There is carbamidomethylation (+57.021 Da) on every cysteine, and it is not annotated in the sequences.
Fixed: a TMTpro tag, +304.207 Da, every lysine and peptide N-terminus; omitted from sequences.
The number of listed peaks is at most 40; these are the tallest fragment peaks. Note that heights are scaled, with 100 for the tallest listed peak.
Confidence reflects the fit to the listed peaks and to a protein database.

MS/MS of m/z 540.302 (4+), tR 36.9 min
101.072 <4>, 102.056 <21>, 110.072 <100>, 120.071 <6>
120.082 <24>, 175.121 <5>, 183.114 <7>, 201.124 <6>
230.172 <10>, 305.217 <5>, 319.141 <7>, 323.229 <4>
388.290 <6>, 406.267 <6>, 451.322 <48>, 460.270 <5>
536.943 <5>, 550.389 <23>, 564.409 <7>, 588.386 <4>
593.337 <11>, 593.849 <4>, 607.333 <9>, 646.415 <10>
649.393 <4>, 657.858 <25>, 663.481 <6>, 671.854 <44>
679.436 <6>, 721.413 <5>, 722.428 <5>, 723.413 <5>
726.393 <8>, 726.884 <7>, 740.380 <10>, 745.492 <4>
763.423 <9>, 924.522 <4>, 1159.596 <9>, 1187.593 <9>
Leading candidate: TLEDRFFEHEVK [0.99]
Molecular formula: C86[13C]14H154N20[15N]4O28
Calculated monoisotopic mass: 2157.1715 Da
Backbone bonds with an ion: 8 of 11
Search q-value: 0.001
Source protein: V-type proton ATPase subunit d 1 (Atp6v0d1, P51863)
Position in protein: 289-300
Interpreted peaks: imm. E 102.06 | imm. H 110.07 | imm. F 120.08 | intact tag 305.22 | b1 406.27 | y1 451.32 | b5^2 460.27 | b10^3 536.94 | y2 550.39 | b7^2 607.33 | b8^2 671.85 | y3 679.44 | b9^2 740.38 | b4 763.42

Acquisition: Species: Mus musculus. The sample: material: medial prefrontal cortex. The digesting enzyme was trypsin. Recorded on Orbitrap Fusion Lumos.